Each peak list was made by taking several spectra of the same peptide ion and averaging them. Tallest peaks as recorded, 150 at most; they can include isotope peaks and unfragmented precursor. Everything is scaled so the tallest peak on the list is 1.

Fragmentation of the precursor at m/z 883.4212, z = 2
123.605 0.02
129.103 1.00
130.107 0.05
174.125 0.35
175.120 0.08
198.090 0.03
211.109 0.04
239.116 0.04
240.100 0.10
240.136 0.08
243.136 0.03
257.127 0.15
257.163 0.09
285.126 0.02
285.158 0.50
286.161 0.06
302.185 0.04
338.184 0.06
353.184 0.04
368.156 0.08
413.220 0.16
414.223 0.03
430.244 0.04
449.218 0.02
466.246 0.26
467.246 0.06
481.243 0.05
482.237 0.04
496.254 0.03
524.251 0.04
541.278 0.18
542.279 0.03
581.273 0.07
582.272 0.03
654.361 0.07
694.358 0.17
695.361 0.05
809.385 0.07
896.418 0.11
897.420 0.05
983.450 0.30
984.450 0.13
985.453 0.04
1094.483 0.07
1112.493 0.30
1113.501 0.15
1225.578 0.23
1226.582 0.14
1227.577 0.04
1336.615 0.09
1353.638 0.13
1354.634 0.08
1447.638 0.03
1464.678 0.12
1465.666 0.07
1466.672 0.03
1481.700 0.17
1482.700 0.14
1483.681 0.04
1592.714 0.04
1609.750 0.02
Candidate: [+57.0215]-VQQQLESSDLDQYR
Estimated probability: 0.99
Other possibilities: -
Modifications: carbamidomethylation on the N-terminus
Calculated mass: 1764.8279 Da
Bonds covered: 13 of 13
Protein's organism: Escherichia coli
Residues whose order the peaks leave open: none
Peak assignments:
m/z 175.120: y1 +R
m/z 338.184: y2 +Y
m/z 466.246: y3 +Q
m/z 581.273: y4 +D
m/z 694.358: y5 +L
m/z 809.385: y6 +D
m/z 896.418: y7 +S
m/z 983.450: y8 +S
m/z 1112.493: y9 +E
m/z 1225.578: y10 +L
m/z 1353.638: y11 +Q
m/z 1481.700: y12 +Q
m/z 1609.750: y13 +Q
m/z 285.158: b2 +[+57.0215]-VQ
m/z 413.220: b3 +Q
m/z 541.278: b4 +Q
m/z 654.361: b5 +L
m/z 449.218: y3-NH3
m/z 1094.483: y9-H2O
m/z 1336.615: y11-NH3
m/z 1464.678: y12-NH3
m/z 524.251: b4-NH3
m/z 129.103: a1
m/z 257.163: a2
m/z 243.136: internal-LE
m/z 257.127: internal-QQ
m/z 130.107: a1 isotope
m/z 286.161: b2 isotope
m/z 414.223: b3 isotope
m/z 467.246: y3 isotope
m/z 542.279: b4 isotope
m/z 582.272: y4 isotope
m/z 695.361: y5 isotope
m/z 897.420: y7 isotope
m/z 984.450: y8 isotope
m/z 985.453: y8 2nd isotope
m/z 1113.501: y9 isotope
m/z 1226.582: y10 isotope
m/z 1227.577: y10 2nd isotope
m/z 1354.634: y11 isotope
m/z 1465.666: y12-NH3 isotope
m/z 1466.672: y12-NH3 2nd isotope
m/z 1482.700: y12 isotope
m/z 1483.681: y12 2nd isotope

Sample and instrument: Sample source (organism): Escherichia coli. Fragmentation technique: HCD.